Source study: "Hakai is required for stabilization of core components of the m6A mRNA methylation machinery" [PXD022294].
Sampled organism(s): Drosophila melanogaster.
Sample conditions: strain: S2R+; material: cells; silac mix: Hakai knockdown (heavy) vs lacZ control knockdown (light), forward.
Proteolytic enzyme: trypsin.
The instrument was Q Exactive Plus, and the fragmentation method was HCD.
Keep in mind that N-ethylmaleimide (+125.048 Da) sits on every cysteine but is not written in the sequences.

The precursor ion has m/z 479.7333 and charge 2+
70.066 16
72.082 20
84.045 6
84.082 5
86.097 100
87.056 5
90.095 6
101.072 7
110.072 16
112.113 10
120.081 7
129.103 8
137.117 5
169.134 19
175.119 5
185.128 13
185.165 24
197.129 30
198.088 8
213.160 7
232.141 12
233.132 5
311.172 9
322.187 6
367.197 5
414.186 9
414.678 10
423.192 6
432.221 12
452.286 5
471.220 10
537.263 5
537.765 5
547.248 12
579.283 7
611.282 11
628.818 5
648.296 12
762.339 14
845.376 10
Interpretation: unidentified
Measured neutral mass: 957.452 Da